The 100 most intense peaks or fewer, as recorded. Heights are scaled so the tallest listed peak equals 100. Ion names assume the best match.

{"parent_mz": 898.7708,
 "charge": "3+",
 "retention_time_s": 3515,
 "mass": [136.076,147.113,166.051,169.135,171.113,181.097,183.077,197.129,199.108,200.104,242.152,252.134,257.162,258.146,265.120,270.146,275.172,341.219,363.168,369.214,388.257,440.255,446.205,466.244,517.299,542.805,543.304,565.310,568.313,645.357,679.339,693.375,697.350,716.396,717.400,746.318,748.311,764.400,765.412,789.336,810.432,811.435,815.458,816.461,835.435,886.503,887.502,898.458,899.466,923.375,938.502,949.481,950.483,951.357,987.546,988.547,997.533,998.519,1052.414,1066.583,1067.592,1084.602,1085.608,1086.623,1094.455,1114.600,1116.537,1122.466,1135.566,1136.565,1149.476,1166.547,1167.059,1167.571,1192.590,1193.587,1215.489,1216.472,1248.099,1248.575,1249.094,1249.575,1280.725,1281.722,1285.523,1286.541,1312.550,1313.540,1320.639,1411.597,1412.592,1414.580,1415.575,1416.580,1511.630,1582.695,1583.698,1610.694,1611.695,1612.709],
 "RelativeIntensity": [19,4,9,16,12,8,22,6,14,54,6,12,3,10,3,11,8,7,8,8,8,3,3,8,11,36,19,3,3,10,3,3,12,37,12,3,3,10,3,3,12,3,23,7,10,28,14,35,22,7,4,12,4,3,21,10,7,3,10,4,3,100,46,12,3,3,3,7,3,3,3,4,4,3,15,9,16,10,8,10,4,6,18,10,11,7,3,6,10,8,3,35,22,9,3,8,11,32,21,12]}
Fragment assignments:
147.113	y1
275.172	y2
388.257	y3
517.299	y4
645.357	y5
716.396	y6
815.458	y7
886.503	y8
987.546	y9
1084.602	y10
542.805	y10 2+
1280.725	y12
1248.099	y21 2+
200.104	b2
363.168	b3
1122.466	b9
1285.523	b10
1414.580	b11
1511.630	b12
1610.694	b13
257.162	y2-H2O
258.146	y2-NH3
1066.583	y10-H2O
183.077	b2-NH3
446.205	b4-H2O
1582.695	a13
169.135	internal PV-CO
171.113	internal AV
181.097	internal PT-H2O
197.129	internal PV
199.108	internal PT
242.152	internal IQ
252.134	internal PTA-H2O
265.120	internal YT
270.146	internal PTA
369.214	internal VPTA
568.313	internal PTAVAQ
136.076	Y immonium
543.304	y10 2+ 13C
717.400	y6 13C
816.461	y7 13C
887.502	y8 13C
988.547	y9 13C
1067.592	y10-H2O 13C
1085.608	y10 13C
1281.722	y12 13C
1415.575	b11 13C
1416.580	b11 13C2
1583.698	a13 13C
1611.695	b13 13C
1612.709	b13 13C2
Leading candidate: AQYTMQFDHYEPVPTAVAQEIQK
Match confidence: 99%
Precursor mass error: +4.1 ppm
Share of listed intensity explained: 70%
Backbone bonds with an ion: 16 of 22
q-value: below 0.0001
Protein: Elongation factor G (fusA, Q57CQ5)
Position in protein: 669-691
Protein's organism: Brucella abortus
Apparently also in the isolation window: GGGYQPGEPNYAAIQGWNAAQVYQR, charge 3, m/z 899.10; its peaks: y3 466.244, y4 565.310, y8 949.481, y9 1135.566, y10 1192.590, y11 1320.639

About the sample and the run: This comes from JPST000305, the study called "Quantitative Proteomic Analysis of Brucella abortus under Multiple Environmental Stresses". Origin (species): Brucella abortus. Conditions of this sample: strain: 104-M; material: cells. The peptides come from proteins digested with trypsin. These spectra were measured on Q Exactive.